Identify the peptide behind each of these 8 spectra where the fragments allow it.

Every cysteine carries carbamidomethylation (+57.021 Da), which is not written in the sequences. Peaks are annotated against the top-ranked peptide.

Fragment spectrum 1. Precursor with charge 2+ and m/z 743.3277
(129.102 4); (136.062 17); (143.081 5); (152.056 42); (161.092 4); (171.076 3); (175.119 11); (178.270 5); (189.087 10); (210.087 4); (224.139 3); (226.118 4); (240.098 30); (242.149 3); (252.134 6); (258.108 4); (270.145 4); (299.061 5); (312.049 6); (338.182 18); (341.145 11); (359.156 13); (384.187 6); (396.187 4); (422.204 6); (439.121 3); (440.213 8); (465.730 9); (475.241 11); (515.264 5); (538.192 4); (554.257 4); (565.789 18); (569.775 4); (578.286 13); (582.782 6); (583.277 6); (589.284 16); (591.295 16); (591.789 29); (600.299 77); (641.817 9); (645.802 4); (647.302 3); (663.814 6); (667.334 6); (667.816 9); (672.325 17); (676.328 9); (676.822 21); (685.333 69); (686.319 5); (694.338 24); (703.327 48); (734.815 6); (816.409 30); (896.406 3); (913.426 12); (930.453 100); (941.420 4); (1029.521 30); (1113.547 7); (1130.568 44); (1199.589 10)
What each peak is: 175.119 y1 +R, 338.182 y2 +Y, 475.241 y3 +H, 589.284 y4 +N, 703.327 y5 +N, 816.409 y6 +L, 930.453 y7 +N, 465.730 y7^2, 1029.521 y8 +V, 515.264 y8^2, 1130.568 y9 +T, 565.789 y9^2, 189.087 b2 +ST, 1113.547 y9-NH3, 1199.589 y10-H3PO4, 600.299 y10-H3PO4^2, 171.076 b2-H2O, 258.108 b3-H3PO4, 359.156 b4-H3PO4, 439.121 b4-H2O, 538.192 b5-H2O, 161.092 a2, 694.338 p-H3PO4^2, 734.815 p-NH3^2
Match: STS[Phospho]TVNLNNHYR
Reliability: 98%
Molecular formula: C58H93N20O24P
Precursor error: -0.0 ppm
Intensity explained: 54%
Bonds covered: 10 of 11
Residues the ladder does not order: S1-T2

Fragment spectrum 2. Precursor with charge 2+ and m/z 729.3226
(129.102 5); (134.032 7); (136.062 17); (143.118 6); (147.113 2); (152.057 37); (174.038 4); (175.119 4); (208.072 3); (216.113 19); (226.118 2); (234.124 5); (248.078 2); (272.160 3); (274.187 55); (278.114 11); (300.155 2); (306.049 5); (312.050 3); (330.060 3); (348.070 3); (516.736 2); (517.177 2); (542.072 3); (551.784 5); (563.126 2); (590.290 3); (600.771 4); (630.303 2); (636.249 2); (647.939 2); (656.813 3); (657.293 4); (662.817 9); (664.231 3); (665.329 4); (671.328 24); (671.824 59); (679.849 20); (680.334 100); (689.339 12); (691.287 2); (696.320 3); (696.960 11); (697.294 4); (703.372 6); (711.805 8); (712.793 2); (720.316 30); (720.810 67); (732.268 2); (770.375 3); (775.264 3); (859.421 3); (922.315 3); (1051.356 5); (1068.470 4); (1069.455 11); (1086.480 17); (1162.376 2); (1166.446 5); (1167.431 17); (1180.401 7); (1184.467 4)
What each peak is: 175.119 y1 +R, 274.187 y2 +V, 590.290 y5 +SND, 703.372 y6 +L, 600.771 y10^2, 1069.455 b9, 1184.467 b10 +D, 859.421 y8-H3PO4, 551.784 y10-H3PO4^2, 657.293 b6-H3PO4, 770.375 b7-H3PO4, 1086.480 b10-H3PO4, 1166.446 b10-H2O, 1167.431 b10-NH3, 680.334 p-H3PO4^2, 720.316 p-H2O^2, 720.810 p-NH3^2
Match: QESRSS[Phospho]LSNDVR
Reliability: 45%
Runners-up: QESRS[Phospho]SLSNDVR - 40%; QES[Phospho]RSSLSNDVR - 10%
Same sequence; the site is what is uncertain.

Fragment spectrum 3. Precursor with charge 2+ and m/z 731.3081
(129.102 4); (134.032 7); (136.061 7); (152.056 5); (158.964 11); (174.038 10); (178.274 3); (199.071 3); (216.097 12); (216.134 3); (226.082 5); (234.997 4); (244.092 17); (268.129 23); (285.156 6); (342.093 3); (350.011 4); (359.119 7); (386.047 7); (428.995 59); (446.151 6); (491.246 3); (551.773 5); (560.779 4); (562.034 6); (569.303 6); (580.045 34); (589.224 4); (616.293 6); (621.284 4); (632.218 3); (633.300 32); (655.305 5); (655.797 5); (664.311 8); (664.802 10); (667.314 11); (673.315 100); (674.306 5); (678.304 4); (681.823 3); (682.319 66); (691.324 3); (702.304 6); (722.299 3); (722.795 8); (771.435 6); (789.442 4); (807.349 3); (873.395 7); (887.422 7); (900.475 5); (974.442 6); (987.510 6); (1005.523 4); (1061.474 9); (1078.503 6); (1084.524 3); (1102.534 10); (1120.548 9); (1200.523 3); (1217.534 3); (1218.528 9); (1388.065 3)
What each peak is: 589.224 y5, 702.304 y6 +L, 887.422 y8 +GK, 1218.528 y11 +DSE, 244.092 b2 +NE, 359.119 b3 +D, 446.151 b4 +S, 632.218 b6 +EG, 873.395 b8 +KL, 974.442 b9 +T, 1061.474 b10 +S, 129.102 y1-H2O, 216.134 y2-H3PO4, 491.246 y5-H3PO4, 789.442 y8-H3PO4, 1005.523 y10-H3PO4, 1120.548 y11-H3PO4, 1200.523 y11-H2O, 560.779 y11-H3PO4^2, 226.082 b2-H2O, 342.093 b3-NH3, 1217.534 b12-H3PO4, 216.097 a2, 682.319 p-H3PO4^2, 722.299 p-H2O^2, 722.795 p-NH3^2
Match: NEDSEGKLTSSS[Phospho]K
Reliability: 70%
Runners-up: NEDSEGKLTSS[Phospho]SK - 25%
Same sequence; the site is what is uncertain.

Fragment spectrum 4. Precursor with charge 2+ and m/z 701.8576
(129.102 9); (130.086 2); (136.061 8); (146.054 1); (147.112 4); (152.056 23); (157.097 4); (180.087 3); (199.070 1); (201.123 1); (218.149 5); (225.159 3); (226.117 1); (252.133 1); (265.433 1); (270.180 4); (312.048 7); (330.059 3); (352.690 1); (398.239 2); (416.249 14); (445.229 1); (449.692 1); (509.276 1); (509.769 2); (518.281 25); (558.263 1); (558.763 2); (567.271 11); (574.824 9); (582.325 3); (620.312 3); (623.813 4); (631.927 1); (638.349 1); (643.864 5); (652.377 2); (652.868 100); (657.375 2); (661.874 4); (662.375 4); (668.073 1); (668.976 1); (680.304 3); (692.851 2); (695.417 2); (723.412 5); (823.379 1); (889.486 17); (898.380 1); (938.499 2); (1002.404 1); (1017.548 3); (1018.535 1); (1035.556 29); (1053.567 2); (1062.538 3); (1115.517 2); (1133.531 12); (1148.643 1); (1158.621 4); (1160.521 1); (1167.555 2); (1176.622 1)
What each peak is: 147.112 y1 +K, 218.149 y2 +A, 416.249 y4 +PT, 680.304 y6 +PS[Phospho], 1133.531 y10, 567.271 y10^2, 623.813 y11^2 +I, 157.097 b2 +GV, 270.180 b3 +I, 652.377 b6 +PER, 723.412 b7 +A, 130.086 y1-NH3, 201.123 y2-NH3, 398.239 y4-H2O, 582.325 y6-H3PO4, 938.499 y9-H3PO4, 1035.556 y10-H3PO4, 1115.517 y10-H2O, 518.281 y10-H3PO4^2, 558.263 y10-H2O^2, 1148.643 y11-H3PO4, 574.824 y11-H3PO4^2, 889.486 b9-H3PO4, 1167.555 b11-H2O, 1158.621 b12-H3PO4, 129.102 a2, 695.417 a7, 652.868 p-H3PO4^2, 692.851 p-H2O^2
Match: GVIPERAPS[Phospho]PTAK
Reliability: 99%
Molecular formula: C58H100N17O21P
Precursor error: -0.8 ppm
Intensity explained: 74%
Bonds covered: 7 of 12
Residues the ladder does not order: G1-V2, P4-R6, P8-S9, P10-T11

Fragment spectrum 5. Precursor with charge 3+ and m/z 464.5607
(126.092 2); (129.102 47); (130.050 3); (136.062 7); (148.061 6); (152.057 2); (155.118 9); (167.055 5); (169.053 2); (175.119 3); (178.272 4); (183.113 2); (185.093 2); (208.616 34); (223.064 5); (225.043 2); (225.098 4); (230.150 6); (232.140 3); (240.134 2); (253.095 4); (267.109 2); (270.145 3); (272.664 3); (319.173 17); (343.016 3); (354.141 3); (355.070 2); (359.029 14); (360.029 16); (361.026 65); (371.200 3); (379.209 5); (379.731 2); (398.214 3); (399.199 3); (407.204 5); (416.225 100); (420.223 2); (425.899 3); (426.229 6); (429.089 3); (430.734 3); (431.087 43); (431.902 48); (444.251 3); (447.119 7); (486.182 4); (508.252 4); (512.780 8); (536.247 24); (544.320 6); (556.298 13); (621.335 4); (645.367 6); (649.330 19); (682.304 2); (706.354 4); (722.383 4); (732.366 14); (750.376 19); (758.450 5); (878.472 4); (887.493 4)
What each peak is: 175.119 y1 +R, 232.140 y2 +G, 319.173 y3 +S, 416.225 y4 +P, 208.616 y4^2, 544.320 y5 +K, 272.664 y5^2, 645.367 y6 +T, 758.450 y7 +L, 379.731 y7^2, 887.493 y8 +E, 444.251 y8^2, 512.780 y9^2 +H, 556.298 y10^2 +S, 371.200 y10^3, 253.095 b4^2, 398.214 y4-H2O, 399.199 y4-NH3, 183.113 b2-H3PO4, 270.145 b3-H3PO4, 407.204 b4-H3PO4, 536.247 b5-H3PO4, 649.330 b6-H3PO4, 750.376 b7-H3PO4, 878.472 b8-H3PO4, 431.902 p-H3PO4^3, 185.093 PS internal, 225.098 SH internal, 230.150 TK internal, 267.109 HE internal, 354.141 SHE internal
Match: S[Phospho]LSHELTKPSGR
Reliability: 98%
Molecular formula: C55H95N18O22P
Precursor error: -0.2 ppm
Intensity explained: 54%
Bonds covered: 10 of 11
Residues the ladder does not order: S1-L2

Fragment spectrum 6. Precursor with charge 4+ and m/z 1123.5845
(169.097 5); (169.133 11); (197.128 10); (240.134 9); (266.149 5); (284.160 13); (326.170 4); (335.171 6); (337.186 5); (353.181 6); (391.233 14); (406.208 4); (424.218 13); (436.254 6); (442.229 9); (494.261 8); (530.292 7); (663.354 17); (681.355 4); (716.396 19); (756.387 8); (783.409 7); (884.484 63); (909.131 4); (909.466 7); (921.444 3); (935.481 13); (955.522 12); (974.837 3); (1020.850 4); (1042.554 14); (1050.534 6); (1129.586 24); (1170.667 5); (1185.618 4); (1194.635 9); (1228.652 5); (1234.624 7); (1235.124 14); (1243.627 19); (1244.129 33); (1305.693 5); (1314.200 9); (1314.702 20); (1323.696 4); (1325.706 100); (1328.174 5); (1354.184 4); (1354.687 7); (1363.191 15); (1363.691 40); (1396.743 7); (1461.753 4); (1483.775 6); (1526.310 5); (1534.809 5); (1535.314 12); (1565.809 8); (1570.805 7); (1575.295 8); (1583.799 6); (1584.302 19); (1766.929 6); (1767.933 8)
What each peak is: none
Match: unknown

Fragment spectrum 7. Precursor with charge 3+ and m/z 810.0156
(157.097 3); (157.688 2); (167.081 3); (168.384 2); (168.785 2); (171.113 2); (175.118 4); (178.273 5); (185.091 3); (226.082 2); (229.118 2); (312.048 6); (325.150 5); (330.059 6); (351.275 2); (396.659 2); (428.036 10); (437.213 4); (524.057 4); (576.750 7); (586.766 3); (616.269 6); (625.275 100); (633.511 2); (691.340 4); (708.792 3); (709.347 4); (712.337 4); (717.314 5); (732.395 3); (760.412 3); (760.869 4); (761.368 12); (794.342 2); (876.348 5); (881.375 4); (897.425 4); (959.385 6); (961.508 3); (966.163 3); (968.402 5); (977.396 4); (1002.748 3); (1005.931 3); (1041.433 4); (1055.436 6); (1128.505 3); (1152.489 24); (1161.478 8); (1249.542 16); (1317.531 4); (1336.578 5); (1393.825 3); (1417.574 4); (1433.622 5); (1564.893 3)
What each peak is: 175.118 y1 +R, 437.213 y3 +FD, 794.342 y6 +QND, 881.375 y7 +S, 968.402 y8 +S, 1055.436 y9 +S, 1152.489 y10 +P, 576.750 y10^2, 1249.542 y11 +P, 625.275 y11^2, 1336.578 y12 +S, 1433.622 y13 +P, 717.314 y13^2, 185.091 b2 +SP, 616.269 y11-H2O^2, 167.081 b2-H2O, 325.150 b4-H3PO4, 709.347 b8-H3PO4, 876.348 b9-H2O, 897.425 b10-H3PO4, 977.396 b10-H2O, 1161.478 b12-H2O, 157.097 a2
Match: SPAS[Phospho]PSSISTPSPPSSSQNDFDR
Reliability: 55%
Runners-up: S[Phospho]PASPSSISTPSPPSSSQNDFDR - 25%; SPASPSS[Phospho]ISTPSPPSSSQNDFDR - 10%; SPASPS[Phospho]SISTPSPPSSSQNDFDR - 5%
Same sequence; the site is what is uncertain.

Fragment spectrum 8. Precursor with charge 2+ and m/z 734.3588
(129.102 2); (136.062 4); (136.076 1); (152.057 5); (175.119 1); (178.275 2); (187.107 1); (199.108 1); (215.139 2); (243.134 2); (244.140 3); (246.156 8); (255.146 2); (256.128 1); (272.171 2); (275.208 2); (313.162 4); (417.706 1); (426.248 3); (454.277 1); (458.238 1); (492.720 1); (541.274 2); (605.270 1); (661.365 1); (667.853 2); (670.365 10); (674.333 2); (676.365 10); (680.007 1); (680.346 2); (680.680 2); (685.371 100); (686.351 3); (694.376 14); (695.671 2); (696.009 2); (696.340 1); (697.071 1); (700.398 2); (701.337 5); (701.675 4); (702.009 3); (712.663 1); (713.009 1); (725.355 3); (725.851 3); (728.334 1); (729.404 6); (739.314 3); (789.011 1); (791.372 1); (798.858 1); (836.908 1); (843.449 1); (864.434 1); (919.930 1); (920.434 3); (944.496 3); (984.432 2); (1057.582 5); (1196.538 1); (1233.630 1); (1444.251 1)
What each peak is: 175.119 y1 +R, 272.171 y2 +P, 729.404 y6, 843.449 y7 +N, 944.496 y8 +T, 1057.582 y9 +I, 244.140 b2 +RS, 739.314 b6, 1196.538 b10, 255.146 y2-NH3, 313.162 b3-H3PO4, 426.248 b4-H3PO4, 685.371 p-H3PO4^2, 725.355 p-H2O^2, 725.851 p-NH3^2, 215.139 IT internal, 458.238 NPVF internal
Match: RSS[Phospho]ITNPVFNPR
Reliability: 90%
Runners-up: RS[Phospho]SITNPVFNPR - 5%
Same sequence; the site is what is uncertain.
Molecular formula: C60H99N20O21P
Precursor error: -0.1 ppm
Intensity explained: 55%
Bonds covered: 7 of 11
Residues the ladder does not order: R1-S2, P7-N10

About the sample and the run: The study's record names Saccharomyces cerevisiae and Homo sapiens. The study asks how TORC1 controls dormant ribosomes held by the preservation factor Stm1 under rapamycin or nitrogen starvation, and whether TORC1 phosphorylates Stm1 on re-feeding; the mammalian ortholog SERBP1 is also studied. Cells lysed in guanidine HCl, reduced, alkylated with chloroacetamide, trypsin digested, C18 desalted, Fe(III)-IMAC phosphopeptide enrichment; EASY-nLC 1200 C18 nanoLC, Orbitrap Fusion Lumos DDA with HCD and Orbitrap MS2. Note that the instrument was Orbitrap Fusion Lumos.